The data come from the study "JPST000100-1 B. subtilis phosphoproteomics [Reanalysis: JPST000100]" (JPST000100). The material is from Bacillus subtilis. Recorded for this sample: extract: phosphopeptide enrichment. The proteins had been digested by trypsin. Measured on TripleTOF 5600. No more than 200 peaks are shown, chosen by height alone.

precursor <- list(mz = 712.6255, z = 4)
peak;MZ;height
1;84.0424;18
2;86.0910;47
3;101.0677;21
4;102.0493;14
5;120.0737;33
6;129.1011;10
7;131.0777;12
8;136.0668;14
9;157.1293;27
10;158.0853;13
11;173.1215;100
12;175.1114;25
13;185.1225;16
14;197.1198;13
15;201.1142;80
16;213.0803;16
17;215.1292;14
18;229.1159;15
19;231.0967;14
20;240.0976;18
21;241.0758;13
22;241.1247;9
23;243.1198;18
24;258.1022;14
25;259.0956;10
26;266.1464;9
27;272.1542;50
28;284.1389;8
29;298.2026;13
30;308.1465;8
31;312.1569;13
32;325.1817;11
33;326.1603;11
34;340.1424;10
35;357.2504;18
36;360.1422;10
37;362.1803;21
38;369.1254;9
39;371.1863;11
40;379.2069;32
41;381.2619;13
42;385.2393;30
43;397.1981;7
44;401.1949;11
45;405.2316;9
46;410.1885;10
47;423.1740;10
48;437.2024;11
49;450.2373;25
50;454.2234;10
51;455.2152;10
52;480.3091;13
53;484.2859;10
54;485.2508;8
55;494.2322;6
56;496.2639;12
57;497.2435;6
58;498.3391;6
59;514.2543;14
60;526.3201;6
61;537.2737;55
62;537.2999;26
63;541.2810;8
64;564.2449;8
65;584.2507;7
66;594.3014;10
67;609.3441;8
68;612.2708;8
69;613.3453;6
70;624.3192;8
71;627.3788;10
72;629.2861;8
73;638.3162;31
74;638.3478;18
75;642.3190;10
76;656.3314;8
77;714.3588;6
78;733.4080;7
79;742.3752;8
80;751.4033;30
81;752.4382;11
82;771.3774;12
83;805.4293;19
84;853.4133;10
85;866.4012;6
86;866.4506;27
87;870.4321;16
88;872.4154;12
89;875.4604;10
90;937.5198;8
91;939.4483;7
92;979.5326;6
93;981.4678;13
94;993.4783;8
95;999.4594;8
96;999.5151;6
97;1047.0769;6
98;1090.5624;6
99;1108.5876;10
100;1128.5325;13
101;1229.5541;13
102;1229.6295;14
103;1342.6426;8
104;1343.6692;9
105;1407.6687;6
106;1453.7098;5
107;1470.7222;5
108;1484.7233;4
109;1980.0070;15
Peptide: TVAILEQLTEEQLDREIDLTSAFGR (prob. 0.90)
Elemental formula: C123H203N33O44; Calculated monoisotopic mass: 2846.4662 Da; Explained intensity: 24%; Bonds covered: 10 of 24; Source protein: Uncharacterized protein YjoA (yjoA, O34334); Organism: Bacillus subtilis; Measured neutral mass: 2846.473 Da; Order not fixed by the main ion series: T1-A3, L5-E6, Q7-E16, F23-R25
Identified fragments: y5 (537.2737); b3 (272.1542); y3 (379.2069); y6 (638.3162); b4 (385.2393); y7 (751.4033); y8 (866.4506); y4 (450.2373); y3-17 (362.1803); Imm-E-18 (84.0424); b5-18 (480.3091); y17-18(2+) (981.4678); b6 (627.3788); b6-18 (609.3441); y11-17(2+) (624.3192); y7-18 (733.4080); y9 (979.5326); y10-18 (1090.5624)